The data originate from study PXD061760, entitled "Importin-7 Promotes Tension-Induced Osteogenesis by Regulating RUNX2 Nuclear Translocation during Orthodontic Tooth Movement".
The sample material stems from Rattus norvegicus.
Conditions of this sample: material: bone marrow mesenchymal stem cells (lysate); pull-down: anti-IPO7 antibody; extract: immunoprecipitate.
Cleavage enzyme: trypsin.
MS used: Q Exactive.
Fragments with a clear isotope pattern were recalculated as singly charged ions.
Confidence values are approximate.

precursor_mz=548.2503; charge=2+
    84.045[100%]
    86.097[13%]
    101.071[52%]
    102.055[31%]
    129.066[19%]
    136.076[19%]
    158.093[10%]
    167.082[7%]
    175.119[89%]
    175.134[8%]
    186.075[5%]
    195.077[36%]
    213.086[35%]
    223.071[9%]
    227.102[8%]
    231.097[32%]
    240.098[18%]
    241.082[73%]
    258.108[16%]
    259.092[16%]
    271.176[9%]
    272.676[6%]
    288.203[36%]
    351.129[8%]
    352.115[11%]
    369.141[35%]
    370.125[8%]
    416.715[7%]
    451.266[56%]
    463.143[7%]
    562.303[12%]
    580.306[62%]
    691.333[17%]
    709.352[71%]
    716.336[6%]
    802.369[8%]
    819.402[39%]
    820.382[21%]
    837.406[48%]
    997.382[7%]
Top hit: EEQEEYIR
Certainty: 99%
Chemical formula: C46H70N12O19
Monoisotopic mass: 1094.4880 Da
Backbone bonds with an ion: 6 of 7
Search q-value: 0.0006
Measured neutral mass: 1094.486 Da
Residues whose order the peaks leave open: none
Peak identities: y1 = 175.119, y2 = 288.203, y3 = 451.266, y4 = 580.306, y5 = 709.352, y6 = 837.406, b2 = 259.092, y1-NH3 = 158.093, y2-NH3 = 271.176, y4-H2O = 562.303, y6-H2O = 819.402, y6-NH3 = 820.382, b2-H2O = 241.082, b3-H2O = 369.141, b3-NH3 = 370.125, a1 = 102.055, a2 = 231.097, int EQ-H2O = 240.098, int EQ = 258.108, imm(E-H2O) = 84.045, imm(L/I) = 86.097, imm(Q) = 101.071, imm(Y) = 136.076